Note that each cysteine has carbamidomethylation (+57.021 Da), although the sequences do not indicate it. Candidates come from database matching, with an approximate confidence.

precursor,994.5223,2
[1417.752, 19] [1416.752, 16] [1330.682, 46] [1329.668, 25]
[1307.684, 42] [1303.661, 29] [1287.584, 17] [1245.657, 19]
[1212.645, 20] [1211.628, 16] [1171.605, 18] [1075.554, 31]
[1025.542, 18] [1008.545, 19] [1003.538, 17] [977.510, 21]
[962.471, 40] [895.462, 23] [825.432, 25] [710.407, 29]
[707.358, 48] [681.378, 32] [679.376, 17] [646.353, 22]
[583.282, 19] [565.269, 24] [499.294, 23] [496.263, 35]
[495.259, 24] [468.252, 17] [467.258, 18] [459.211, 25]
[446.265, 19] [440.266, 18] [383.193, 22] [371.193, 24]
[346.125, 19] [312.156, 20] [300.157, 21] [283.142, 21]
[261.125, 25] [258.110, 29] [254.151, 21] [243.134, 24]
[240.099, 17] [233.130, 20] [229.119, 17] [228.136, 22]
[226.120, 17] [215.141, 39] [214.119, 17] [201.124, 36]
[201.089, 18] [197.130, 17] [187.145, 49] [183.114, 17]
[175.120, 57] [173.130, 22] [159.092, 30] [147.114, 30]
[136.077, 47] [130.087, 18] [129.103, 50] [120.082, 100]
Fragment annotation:
ion	m/z
y1-18	129.10
y8	962.47
b2	201.12
y9	1075.55
y1	147.11
y11	1303.66
b4	459.21
a2	173.13
internal-GLE	300.16
b3-18	312.16
y4	446.27
internal-SEE	346.13
y12 13C	1417.75
y10-17	1171.61
y1-17	130.09
b2-18	183.11
y12	1416.75
Candidate: LSEELLDLLCENLGLEK
Match confidence: 0.99
Modified residues: only the fixed ones; Molecular formula: C86H146N20O31S; Error: +5.9 ppm; Backbone bonds with an ion: 8 of 16; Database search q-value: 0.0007; Protein's organism: Arabidopsis thaliana; Order not shown by the fragments: L1-S2, D7-L8, C10-L13, G14-E16

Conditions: The analysed material came from Arabidopsis thaliana. Proteins were digested with trypsin. The mass spectrometer was Q Exactive.